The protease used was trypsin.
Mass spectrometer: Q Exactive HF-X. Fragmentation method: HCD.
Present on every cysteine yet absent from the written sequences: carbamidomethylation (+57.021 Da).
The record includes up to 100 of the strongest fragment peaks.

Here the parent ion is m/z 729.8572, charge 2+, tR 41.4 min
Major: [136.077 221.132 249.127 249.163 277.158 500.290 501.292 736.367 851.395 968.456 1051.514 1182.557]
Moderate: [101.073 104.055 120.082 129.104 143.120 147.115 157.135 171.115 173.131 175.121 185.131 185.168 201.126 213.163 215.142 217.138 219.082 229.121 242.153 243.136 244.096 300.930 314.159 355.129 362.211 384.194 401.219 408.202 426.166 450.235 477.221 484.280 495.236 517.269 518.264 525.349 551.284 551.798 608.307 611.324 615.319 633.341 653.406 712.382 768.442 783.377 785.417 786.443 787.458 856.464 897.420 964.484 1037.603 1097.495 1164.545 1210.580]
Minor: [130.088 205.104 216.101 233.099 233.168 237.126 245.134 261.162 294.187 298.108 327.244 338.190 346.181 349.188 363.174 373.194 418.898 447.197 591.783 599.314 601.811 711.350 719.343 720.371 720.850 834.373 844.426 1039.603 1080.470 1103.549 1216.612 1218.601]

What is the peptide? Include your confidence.
* YIMSIDQGTTSSR [very strong]

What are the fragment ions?
101.073,Imm-Q
104.055,Imm-M
136.077,Imm-Y
173.131,int(SI-CO)
175.121,y1
201.126,int(SI)
216.101,int(DQ-CO)
217.138,int(IM-CO)
219.082,int(MS)
229.121,int(ID)
244.096,int(DQ)
245.134,int(IM)
249.163,a2
277.158,b2
349.188,y3
408.202,b3
447.197,int(MSID)
450.235,y4
477.221,b4-H2O
495.236,b4
551.284,y5
591.783,y11 2+
719.343,y7-NH3
720.850,parent-H2O 2+
736.367,y7
834.373,b7-NH3
964.484,y9
1051.514,y10
1164.545,y11-H2O
1182.557,y11

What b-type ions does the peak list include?
b2, b3 and b4.

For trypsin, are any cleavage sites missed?
No site was missed.

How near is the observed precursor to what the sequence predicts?
theoretical_mz=729.8483; error=+12.2 ppm.

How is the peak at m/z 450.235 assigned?
What appears at m/z 450.235 is y4, namely the last 4 residues (TSSR), charge 1+.